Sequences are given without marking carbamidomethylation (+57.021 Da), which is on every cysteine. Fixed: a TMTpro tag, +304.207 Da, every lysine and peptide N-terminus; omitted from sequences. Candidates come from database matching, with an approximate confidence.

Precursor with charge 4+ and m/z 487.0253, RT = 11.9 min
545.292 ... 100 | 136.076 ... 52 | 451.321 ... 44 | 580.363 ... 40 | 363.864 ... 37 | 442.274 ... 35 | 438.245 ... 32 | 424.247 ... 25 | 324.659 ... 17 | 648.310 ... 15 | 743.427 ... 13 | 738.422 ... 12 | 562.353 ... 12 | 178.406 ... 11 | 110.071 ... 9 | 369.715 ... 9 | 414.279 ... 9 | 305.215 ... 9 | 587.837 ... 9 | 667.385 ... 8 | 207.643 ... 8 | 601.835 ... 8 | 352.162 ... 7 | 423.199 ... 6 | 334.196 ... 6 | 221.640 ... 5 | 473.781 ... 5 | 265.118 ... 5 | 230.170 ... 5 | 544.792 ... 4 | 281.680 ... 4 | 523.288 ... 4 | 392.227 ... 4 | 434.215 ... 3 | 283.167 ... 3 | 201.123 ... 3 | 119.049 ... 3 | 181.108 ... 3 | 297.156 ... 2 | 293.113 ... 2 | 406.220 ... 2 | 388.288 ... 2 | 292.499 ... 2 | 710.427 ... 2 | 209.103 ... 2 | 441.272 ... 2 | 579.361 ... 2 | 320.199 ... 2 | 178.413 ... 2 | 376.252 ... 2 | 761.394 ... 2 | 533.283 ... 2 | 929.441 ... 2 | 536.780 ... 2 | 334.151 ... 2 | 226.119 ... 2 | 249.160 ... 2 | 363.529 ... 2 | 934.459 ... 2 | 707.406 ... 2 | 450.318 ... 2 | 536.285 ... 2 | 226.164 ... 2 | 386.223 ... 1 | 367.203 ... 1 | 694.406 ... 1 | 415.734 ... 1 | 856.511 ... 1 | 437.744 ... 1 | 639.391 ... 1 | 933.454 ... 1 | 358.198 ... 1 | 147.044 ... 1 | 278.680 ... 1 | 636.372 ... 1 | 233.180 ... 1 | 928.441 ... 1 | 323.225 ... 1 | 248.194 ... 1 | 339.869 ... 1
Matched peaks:
  451.321 y1 +K
  226.164 y1++
  580.363 y2 +E
  743.427 y3 +Y
  856.511 y4 +I
  442.274 b1 +H
  221.640 b1++
  667.385 b3 +PQ
  334.196 b3++
  738.422 b4 +A
  369.715 b4++
  438.245 b5++ +H
  292.499 b5+++
  545.292 b7++ +VD
  363.864 b7+++
  601.835 b8++ +I
  562.353 y2-H2O
  281.680 y2-H2O++
  536.285 b7-H2O++
  536.780 b7-NH3++
  414.279 a1
  639.391 a3
  710.427 a4
  181.108 int(AH-CO)
  209.103 int(AH)
  226.119 int(PQ)
  265.118 int(YE-CO)
  293.113 int(YE)
  297.156 int(PQA)
  352.162 int(HVD)
  423.199 int(AHVD)
  434.215 int(PQAH)
  533.283 int(PQAHV)
  648.310 int(PQAHVD)
  110.071 imm. H
  136.076 imm. Y
  305.215 intact tag
Candidate peptides:
  HPQAHVDIYEK (99%)
Formula: C76[13C]14H139N19[15N]4O24; Precursor error: +0.3 ppm; Explained intensity: 78%; Taxon: Homo sapiens; Measured neutral mass: 1944.072 Da; Residues the ladder does not order: P2-Q3, V6-D7

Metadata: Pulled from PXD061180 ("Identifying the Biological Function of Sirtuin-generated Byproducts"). The sample originates from Homo sapiens. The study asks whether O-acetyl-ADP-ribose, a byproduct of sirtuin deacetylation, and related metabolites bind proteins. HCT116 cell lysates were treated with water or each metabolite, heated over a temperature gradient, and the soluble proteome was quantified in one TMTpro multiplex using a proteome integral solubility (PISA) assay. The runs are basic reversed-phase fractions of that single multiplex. Recorded for this sample: strain: HCT116; material: cell lysate; extract: soluble fraction after 48-58 °C heat gradient; multiplexed treatments: water control, O-acetyl-ADP-ribose, ADP-ribose, nicotinamide, NAD, AMP (1 mM each). Enzyme used for proteolysis: trypsin. Acquisition details: instrument Orbitrap Fusion Lumos, fragmentation HCD.